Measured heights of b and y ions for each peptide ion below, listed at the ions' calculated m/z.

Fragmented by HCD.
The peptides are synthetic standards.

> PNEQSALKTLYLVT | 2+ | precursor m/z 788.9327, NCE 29
120.066/120 y1
212.103/790 b2
219.134/610 y2
332.218/70 y3
341.146/780 b3
434.730/20 b8++
469.204/790 b4
485.254/160 b9++
495.281/50 y4
541.796/220 b10++
556.236/320 b5
623.327/380 b11++
627.273/480 b6
679.869/510 b12++
729.404/330 b13++
740.357/1000 b7
837.508/120 y7
868.452/230 b8
950.592/50 y8
969.500/150 b9
1021.629/50 y9
1082.584/250 b10
1108.661/90 y10
1236.720/50 y11
1245.647/380 b11
1358.731/380 b12
1365.762/60 y12
1457.800/20 b13
1479.805/30 y13

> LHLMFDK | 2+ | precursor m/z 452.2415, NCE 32
147.113/270 y1
251.150/1000 b2
262.140/300 y2
364.234/270 b3
395.699/830 y6++
409.208/350 y3
495.275/40 b4
540.249/320 y4
642.343/20 b5
653.333/590 y5
757.370/30 b6
790.392/90 y6

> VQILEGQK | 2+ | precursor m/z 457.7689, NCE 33
147.113/560 y1
228.134/630 b2
275.171/70 y2
332.193/490 y3
341.218/130 b3
461.235/320 y4
574.320/610 y5
687.404/1000 y6
815.462/160 y7

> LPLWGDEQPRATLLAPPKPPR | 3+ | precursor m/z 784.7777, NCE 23
211.144/250 b2
346.216/500 y6++
691.425/500 y6
831.454/500 b15++
835.989/250 y15++
922.013/1000 y17++
1015.053/1000 y18++
1071.595/750 y19++

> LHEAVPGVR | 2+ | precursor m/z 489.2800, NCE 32
175.119/70 y1
251.150/550 b2
380.193/140 b3
428.262/240 y4
432.738/720 y8++
451.230/50 b4
527.330/90 y5
550.298/40 b5
598.367/390 y6
727.410/1000 y7
864.469/20 y8

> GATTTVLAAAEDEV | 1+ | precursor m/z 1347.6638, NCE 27
432.209/186 b5
531.277/593 b6
644.361/442 b7
704.310/244 y7
715.398/907 b8
786.436/1000 b9
817.394/372 y8
857.473/546 b10
1101.542/116 b12

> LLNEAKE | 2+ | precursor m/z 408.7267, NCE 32
148.060/100 y1
227.175/310 b2
276.155/710 y2
341.218/40 b3
347.193/610 y3
476.235/180 y4
590.278/1000 y5
703.362/700 y6

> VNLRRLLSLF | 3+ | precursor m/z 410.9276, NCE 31
166.086/600 y1
214.119/10 b2
279.170/10 y2
320.206/40 b5++
376.748/30 b6++
433.290/80 b7++
476.806/1000 b8++
509.332/20 y8++
533.348/340 b9++
566.353/50 y9++
952.605/30 b8

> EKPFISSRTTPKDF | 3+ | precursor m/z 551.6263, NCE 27
166.086/20 y1
258.145/20 b2
281.113/40 y2
506.261/50 y4
519.764/40 y9++
576.306/40 y10++
649.841/50 y11++
686.883/10 b12++
698.367/1000 y12++
1038.521/20 y9
1151.605/20 y10

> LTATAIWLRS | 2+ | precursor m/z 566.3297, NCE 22
106.050/10 y1
215.139/750 b2
262.151/240 y2
286.176/60 b3
375.235/220 y3
387.224/220 b4
423.745/40 y7++
458.261/300 b5
459.264/160 y8++
509.788/90 y9++
513.808/480 b9++
561.314/910 y4
571.345/190 b6
674.398/770 y5
745.436/500 y6
757.424/60 b7
846.483/480 y7
870.508/50 b8
917.520/1000 y8
1018.568/170 y9

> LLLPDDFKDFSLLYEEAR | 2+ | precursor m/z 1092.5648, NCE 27
175.119/20 y1
227.175/280 b2
246.156/60 y2
340.259/60 b3
375.199/40 y3
504.241/40 y4
552.339/10 b5
667.305/60 y5
759.385/30 y12++
780.389/60 y6
814.435/20 b7
816.899/50 y13++
874.412/20 y14++
893.473/30 y7
922.939/1000 y15++
942.529/20 b8
979.481/300 y16++
980.505/240 y8
1036.023/30 y17++
1057.556/40 b9
1127.573/90 y9
1204.625/20 b10
1242.600/140 y10
1370.695/80 y11
1517.763/100 y12
1632.790/20 y13
1747.817/20 y14
1844.870/140 y15
1957.954/10 y16

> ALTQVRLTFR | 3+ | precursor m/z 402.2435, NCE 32
175.119/100 y1
185.128/60 b2
322.187/20 y2
346.714/20 y5++
396.248/60 y6++
423.235/30 y3
460.277/110 y7++
510.801/1000 y8++
536.319/60 y4
567.343/160 y9++

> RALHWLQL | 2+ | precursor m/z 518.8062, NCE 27
132.102/160 y1
228.146/20 b2
239.648/20 b4++
260.160/320 y2
332.688/590 b5++
341.230/70 b3
373.245/80 y3
389.230/450 b6++
453.259/1000 b7++
478.288/600 b4
559.324/30 y4
664.368/350 b5
696.383/30 y5
777.452/860 b6
809.467/30 y6

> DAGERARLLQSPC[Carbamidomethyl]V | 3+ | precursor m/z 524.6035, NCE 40
118.086/330 y1
187.071/110 b2
244.093/10 b3
278.117/80 y2
375.170/80 y3
378.691/110 b7++
435.233/40 b8++
491.775/200 b9++
529.237/20 b5
555.804/610 b10++
599.320/1000 b11++
600.338/90 y10++
647.847/70 b12++
693.370/20 y12++
727.862/90 b13++